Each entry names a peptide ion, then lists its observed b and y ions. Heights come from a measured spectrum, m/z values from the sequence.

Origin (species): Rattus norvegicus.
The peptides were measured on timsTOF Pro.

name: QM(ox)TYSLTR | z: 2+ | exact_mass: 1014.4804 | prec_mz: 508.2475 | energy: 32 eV
- (276.101, 0.214) "b2"
- (276.167, 0.296) "y2"
- (389.251, 0.102) "y3"
- (476.283, 0.049) "y4"
- (639.346, 1.000) "y5"
- (740.394, 0.427) "y6"
- (887.429, 0.272) "y7"

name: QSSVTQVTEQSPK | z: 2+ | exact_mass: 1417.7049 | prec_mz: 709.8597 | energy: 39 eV
- (459.256, 0.656) "y4"
- (503.246, 0.440) "b5"
- (588.299, 0.464) "y5"
- (631.305, 0.184) "b6"
- (689.346, 0.624) "y6"
- (730.373, 0.712) "b7"
- (788.415, 0.416) "y7"
- (916.473, 0.368) "y8"
- (960.463, 0.440) "b9"
- (1017.521, 0.392) "y9"
- (1088.522, 1.000) "b10"
- (1203.622, 0.440) "y11"

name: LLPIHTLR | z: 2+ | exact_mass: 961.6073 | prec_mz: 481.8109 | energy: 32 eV
- (227.175, 0.195) "b2"
- (288.203, 0.030) "y2"
- (389.251, 0.427) "y3"
- (526.310, 0.197) "y4"
- (639.394, 0.425) "y5"
- (736.446, 1.000) "y6"
- (849.531, 0.142) "y7"

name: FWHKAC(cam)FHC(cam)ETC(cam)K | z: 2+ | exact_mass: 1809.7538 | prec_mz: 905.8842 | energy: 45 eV
- (307.143, 0.729) "y2"
- (334.155, 0.729) "b2"
- (471.214, 1.000) "b3"
- (599.309, 0.839) "b4"
- (670.346, 0.716) "b5"
- (697.264, 0.531) "y5"
- (834.323, 0.543) "y6"
- (977.445, 0.556) "b7"
- (981.392, 0.988) "y7"
- (1114.504, 0.469) "b8"
- (1141.422, 0.333) "y8"
- (1212.459, 0.420) "y9"
- (1340.554, 0.148) "y10"

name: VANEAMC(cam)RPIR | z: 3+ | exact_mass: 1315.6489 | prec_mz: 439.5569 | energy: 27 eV
- (351.197, 0.170) "y5^2"
- (385.256, 0.191) "y3"
- (452.236, 0.325) "y7^2"
- (516.758, 0.432) "y8^2"
- (573.779, 0.950) "y9^2"
- (609.298, 1.000) "y10^2"
- (832.428, 0.152) "y6"
- (903.465, 0.202) "y7"

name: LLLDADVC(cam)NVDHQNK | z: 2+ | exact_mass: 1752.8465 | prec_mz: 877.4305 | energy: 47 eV
- (340.259, 0.417) "b3"
- (455.286, 0.727) "b4"
- (526.273, 1.000) "y4"
- (641.300, 0.554) "y5"
- (740.369, 0.410) "y6"
- (854.411, 0.417) "y7"
- (1014.442, 0.425) "y8"
- (1113.511, 0.086) "y9"
- (1228.537, 0.309) "y10"
- (1228.588, 0.367) "b11"
- (1299.575, 0.252) "y11"
- (1365.647, 0.338) "b12"
- (1414.602, 0.482) "y12"

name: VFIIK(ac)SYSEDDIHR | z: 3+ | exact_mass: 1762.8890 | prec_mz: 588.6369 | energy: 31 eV
- (247.144, 0.552) "b2"
- (312.178, 0.458) "y2"
- (360.228, 0.283) "b3"
- (425.262, 0.274) "y3"
- (436.199, 0.260) "y7^2"
- (473.312, 0.118) "b4"
- (517.731, 0.288) "y8^2"
- (540.289, 0.377) "y4"
- (561.247, 0.594) "y9^2"
- (643.418, 0.316) "b5"
- (646.299, 1.000) "y10^2"
- (655.316, 0.448) "y5"
- (702.841, 0.670) "y11^2"
- (730.450, 0.358) "b6"
- (759.383, 0.467) "y12^2"
- (784.358, 0.443) "y6"
- (832.918, 0.674) "y13^2"
- (871.390, 0.557) "y7"
- (1034.454, 0.109) "y8"
- (1121.486, 0.255) "y9"
- (1291.591, 0.193) "y10"
- (1404.675, 0.198) "y11"

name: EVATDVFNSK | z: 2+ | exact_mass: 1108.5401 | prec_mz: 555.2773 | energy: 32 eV
- (229.118, 0.376) "b2"
- (234.145, 0.229) "y2"
- (300.155, 0.171) "b3"
- (348.188, 0.174) "y3"
- (495.256, 0.583) "y4"
- (594.325, 0.638) "y5"
- (615.298, 0.174) "b6"
- (709.352, 0.771) "y6"
- (810.399, 0.150) "y7"
- (881.436, 1.000) "y8"
- (963.442, 0.179) "b9"
- (980.505, 0.182) "y9"

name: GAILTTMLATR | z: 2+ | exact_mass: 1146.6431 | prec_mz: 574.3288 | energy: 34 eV
- (242.150, 0.264) "b3"
- (276.167, 0.038) "y2"
- (347.204, 0.566) "y3"
- (460.288, 0.311) "y4"
- (591.328, 0.281) "y5"
- (692.376, 0.243) "y6"
- (793.424, 1.000) "y7"
- (872.491, 0.089) "b9"
- (906.508, 0.710) "y8"
- (1019.592, 0.111) "y9"

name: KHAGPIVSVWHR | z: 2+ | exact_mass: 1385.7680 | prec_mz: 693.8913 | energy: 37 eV
- (337.198, 1.000) "b3"
- (394.220, 0.778) "b4"
- (498.257, 0.611) "y3"
- (597.326, 0.567) "y4"
- (703.425, 0.600) "b7"
- (993.563, 0.367) "y8"
- (1050.584, 0.656) "y9"
- (1121.621, 0.778) "y10"

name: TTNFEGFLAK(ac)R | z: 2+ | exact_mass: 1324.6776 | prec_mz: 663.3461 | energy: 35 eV
- (317.146, 0.661) "b3"
- (345.224, 0.804) "y2"
- (416.262, 0.679) "y3"
- (464.214, 0.393) "b4"
- (529.346, 0.607) "y4"
- (593.257, 0.473) "b5"
- (650.278, 0.420) "b6"
- (676.414, 0.322) "y5"
- (733.436, 1.000) "y6"
- (797.346, 0.286) "b7"
- (862.478, 0.706) "y7"
- (910.430, 0.322) "b8"
- (1009.547, 0.455) "y8"
- (1123.589, 0.741) "y9"

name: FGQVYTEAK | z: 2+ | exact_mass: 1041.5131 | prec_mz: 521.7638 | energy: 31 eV
- (333.156, 0.269) "b3"
- (347.193, 0.447) "y3"
- (432.224, 0.461) "b4"
- (448.240, 0.303) "y4"
- (611.304, 1.000) "y5"
- (710.372, 0.438) "y6"
- (838.430, 0.264) "y7"
- (895.452, 0.375) "y8"